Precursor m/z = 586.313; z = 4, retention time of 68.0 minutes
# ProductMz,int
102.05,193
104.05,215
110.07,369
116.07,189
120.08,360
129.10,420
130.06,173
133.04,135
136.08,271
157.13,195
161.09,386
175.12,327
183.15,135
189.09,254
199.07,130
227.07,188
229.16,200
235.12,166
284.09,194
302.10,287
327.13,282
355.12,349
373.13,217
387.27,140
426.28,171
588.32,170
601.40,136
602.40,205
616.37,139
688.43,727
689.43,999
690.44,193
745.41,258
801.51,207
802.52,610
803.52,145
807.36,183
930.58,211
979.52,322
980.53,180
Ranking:
#1 EDRNSHPPANLPTPASTRILR (0.50)
Ions assigned: {"a1": 102.05, "H immonium": 110.07, "y1-H2O": 157.13, "y1": 175.12, "b2-H2O": 227.07, "b5^2": 302.10, "b5": 602.40, "b11^2": 616.37, "y6": 745.41, "y15^2": 802.52}

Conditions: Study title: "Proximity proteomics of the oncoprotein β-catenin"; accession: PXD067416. Species: Homo sapiens. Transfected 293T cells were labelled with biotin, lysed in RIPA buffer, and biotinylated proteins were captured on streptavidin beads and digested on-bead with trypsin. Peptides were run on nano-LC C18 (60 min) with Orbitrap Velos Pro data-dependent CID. Sample conditions: strain: HEK293T; material: cells, streptavidin pull-down of biotinylated proteins; treatment: biotin; dose: 500 µM biotin; time: 0.5 h biotin labelling; medium: DMEM with 10% fetal bovine serum. Proteins were cut into peptides with trypsin. Run on LTQ Orbitrap Velos, fragmented with HCD. Fragment masses are of low resolution, good to about 0.5 m/z.